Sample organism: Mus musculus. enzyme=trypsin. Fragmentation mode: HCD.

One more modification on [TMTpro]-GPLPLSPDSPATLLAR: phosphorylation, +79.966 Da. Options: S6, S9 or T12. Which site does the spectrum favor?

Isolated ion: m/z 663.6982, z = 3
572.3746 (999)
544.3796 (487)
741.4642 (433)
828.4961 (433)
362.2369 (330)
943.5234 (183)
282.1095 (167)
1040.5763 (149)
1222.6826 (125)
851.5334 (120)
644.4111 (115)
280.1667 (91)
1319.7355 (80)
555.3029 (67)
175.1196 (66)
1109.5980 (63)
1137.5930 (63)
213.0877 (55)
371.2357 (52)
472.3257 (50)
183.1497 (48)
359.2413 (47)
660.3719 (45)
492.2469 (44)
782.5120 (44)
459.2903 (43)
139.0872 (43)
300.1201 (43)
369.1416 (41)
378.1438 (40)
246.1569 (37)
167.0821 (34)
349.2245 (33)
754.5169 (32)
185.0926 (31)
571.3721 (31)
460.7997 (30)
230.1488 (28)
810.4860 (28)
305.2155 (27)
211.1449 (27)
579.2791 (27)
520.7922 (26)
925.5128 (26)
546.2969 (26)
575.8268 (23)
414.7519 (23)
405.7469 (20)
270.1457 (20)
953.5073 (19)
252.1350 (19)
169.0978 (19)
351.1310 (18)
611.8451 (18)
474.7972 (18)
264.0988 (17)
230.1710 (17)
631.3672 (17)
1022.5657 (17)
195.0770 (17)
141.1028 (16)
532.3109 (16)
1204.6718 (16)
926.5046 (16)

With the modification on S6 there is a fit to y8 at 828.4961, y9 at 943.5234 and y10 at 1040.5763; with it on S9 there is not. A modification at S6 accounts for y7 at 741.4642, y8 at 828.4961 and y9 at 943.5234, whereas one at T12 does not. The modified residue is S6: [TMTpro]-GPLPLS[Phospho]PDSPATLLAR.

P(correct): 99%
What each peak is: y1 (175.1196) | y2 (246.1569) | y3 (359.2413) | y4 (472.3257) | y6 (644.4111) | y7 (741.4642) | y7++ (371.2357) | y8 (828.4961) | y8++ (414.7519) | y9 (943.5234) | y10 (1040.5763) | y10++ (520.7922) | b1 (362.2369) | b2 (459.2903) | b3 (572.3746) | b5 (782.5120) | y8-H2O (810.4860) | y8-H2O++ (405.7469) | y9-H2O (925.5128) | y9-NH3 (926.5046) | y10-H2O (1022.5657) | y11-H3PO4 (1109.5980) | y11-H3PO4++ (555.3029) | y12-H3PO4 (1222.6826) | y12-H3PO4++ (611.8451) | y13-H3PO4 (1319.7355) | y13-H3PO4++ (660.3719) | b6-H3PO4 (851.5334) | a3 (544.3796) | a5 (754.5169) | internal PA-CO (141.1028) | internal SP-H2O (167.0821) | internal PA (169.0978) | internal PL-CO (183.1497) | internal SP (185.0926) | internal PL (211.1449) | internal PD (213.0877) | internal PAT-H2O (252.1350) | internal PAT (270.1457) | internal PDS-H2O (282.1095) | internal PDS (300.1201) | internal PLS[Phospho] (378.1438) | whole tag (305.2155)